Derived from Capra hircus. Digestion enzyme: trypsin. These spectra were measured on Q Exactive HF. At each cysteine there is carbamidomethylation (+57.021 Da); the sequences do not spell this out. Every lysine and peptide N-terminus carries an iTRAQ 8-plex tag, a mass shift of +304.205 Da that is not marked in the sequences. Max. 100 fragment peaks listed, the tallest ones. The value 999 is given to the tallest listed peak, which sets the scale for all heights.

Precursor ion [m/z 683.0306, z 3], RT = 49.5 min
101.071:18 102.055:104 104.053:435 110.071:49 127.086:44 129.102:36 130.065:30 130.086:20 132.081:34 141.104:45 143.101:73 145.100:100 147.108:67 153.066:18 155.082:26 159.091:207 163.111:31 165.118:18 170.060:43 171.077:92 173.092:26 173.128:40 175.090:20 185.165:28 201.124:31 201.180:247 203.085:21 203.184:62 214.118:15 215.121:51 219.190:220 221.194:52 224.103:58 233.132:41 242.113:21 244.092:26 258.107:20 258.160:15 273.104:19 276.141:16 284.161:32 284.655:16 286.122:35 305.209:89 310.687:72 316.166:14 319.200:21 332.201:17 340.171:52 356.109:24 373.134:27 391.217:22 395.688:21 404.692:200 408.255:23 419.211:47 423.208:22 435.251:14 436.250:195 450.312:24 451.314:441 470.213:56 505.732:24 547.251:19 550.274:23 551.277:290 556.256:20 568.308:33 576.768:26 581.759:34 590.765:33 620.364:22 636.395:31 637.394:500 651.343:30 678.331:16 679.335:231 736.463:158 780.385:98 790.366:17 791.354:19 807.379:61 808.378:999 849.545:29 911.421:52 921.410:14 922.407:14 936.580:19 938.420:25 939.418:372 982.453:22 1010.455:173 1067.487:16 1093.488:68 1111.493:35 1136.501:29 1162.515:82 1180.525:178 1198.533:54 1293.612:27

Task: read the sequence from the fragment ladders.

The 3+ precursor ion, m/z 683.0306, has neutral mass 2046.070 Da.

The y ladder begins at 19.018 (water plus a proton) and is read from the C-terminus:
y1 451.314: +432.296 = K(+304.21)
y2 637.394: +186.080 = W
y3 736.463: +99.069 = V
y4 849.545: +113.082 = L/I
y5 936.580: +87.035 = S
Mass difference, last y ion to MH+: 1110.50 = a gap, not read here

The b-ion series, read from the N-terminus, with a start of 1.007 (one proton):
b1 436.250: +435.243 = M with the terminal +304.21
b2 551.277: +115.027 = D
b3 679.335: +128.058 = Q
b4 808.378: +129.043 = E
b5 939.418: +131.040 = M
b6 1010.455: +71.037 = A
b7 1111.493: +101.038 = T
b8 1198.533: +87.040 = S

The peptide matched here is MDQEMATSLVWK; its mass is calculated as 2046.074 Da. The masses do not tell L from I, so that choice is not read from the ladders.

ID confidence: 99%
Fragment ions: 101.071: Imm-Q | 102.055: Imm-E | 104.053: Imm-M | 155.082: internal AT-H2O | 159.091: Imm-W | 173.092: internal AT | 173.128: internal SL-CO | 175.090: internal MA-CO | 201.124: internal SL | 203.085: internal MA | 244.092: internal DQ | 258.107: internal QE | 305.209: cleaved tag | 310.687: y_2-NH3^2 | 319.200: y_2^2 | 373.134: internal DQE | 408.255: a_1 | 436.250: b_1 | 451.314: y_1 | 551.277: b_2 | 637.394: y_2 | 651.343: a_3 | 679.335: b_3 | 736.463: y_3 | 780.385: a_4 | 790.366: b_4-H2O | 791.354: b_4-NH3 | 808.378: b_4 | 849.545: y_4 | 911.421: a_5 | 921.410: b_5-H2O | 922.407: b_5-H2O 13C | 936.580: y_5 | 939.418: b_5 | 982.453: a_6 | 1010.455: b_6 | 1093.488: b_7-H2O | 1111.493: b_7 | 1180.525: b_8-H2O | 1198.533: b_8 | 1293.612: b_9-H2O